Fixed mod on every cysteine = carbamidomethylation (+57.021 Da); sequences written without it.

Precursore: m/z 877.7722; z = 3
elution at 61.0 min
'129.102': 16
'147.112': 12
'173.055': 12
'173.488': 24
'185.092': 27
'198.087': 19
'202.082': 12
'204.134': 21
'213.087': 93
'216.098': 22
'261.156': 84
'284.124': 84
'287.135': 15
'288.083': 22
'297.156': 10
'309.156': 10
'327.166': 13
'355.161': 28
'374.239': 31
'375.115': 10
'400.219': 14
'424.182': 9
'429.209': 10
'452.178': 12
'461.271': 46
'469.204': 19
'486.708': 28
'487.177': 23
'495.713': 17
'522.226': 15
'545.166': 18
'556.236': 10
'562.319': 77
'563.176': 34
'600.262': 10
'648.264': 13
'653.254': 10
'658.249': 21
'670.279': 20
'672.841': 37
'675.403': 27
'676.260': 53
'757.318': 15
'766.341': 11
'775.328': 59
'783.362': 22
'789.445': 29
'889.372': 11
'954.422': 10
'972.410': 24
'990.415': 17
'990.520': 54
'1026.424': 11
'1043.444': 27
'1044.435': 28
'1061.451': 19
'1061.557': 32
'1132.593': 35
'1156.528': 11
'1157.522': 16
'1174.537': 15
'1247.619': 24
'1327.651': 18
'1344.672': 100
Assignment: N[+0.9840]GDSGMLVNTALLPDAANSNITSIGGK - 98%
Modifications: deamidation on N1 | Monoisotopic mass: 2630.2858 Da | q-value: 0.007 | Residues the ladder does not order: N1-G2, G5-M6, N18-S19
Fragment annotation:
y1-H2O 129.102
y1 147.112
b2 173.055
int(PD-CO) 185.092
int(NT-H2O) 198.087
int(NS) 202.082
y2 204.134
int(PD) 213.087
int(NT) 216.098
y3 261.156
int(PDA) 284.124
int(NTA) 287.135
b3 288.083
int(PDAA) 355.161
y4 374.239
b4 375.115
int(NTAL) 400.219
int(NSNI) 429.209
y5 461.271
int(PDAAN) 469.204
b6-H2O 545.166
int(PDAANS) 556.236
y6 562.319
b6 563.176
a7 648.264
b7-H2O 658.249
y14²⁺ 672.841
y7 675.403
b7 676.260
b8-H2O 757.318
b8 775.328
y8 789.445
b9 889.372
b10-H2O 972.410
b10 990.415
y10 990.520
b11-H2O 1043.444
b11-NH3 1044.435
b11 1061.451
y11 1061.557
y12 1132.593
b12-H2O 1156.528
b12-NH3 1157.522
b12 1174.537
y13 1247.619
y14-NH3 1327.651
y14 1344.672

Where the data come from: Proteolytic enzyme: trypsin. Run on Orbitrap Fusion, fragmented with HCD.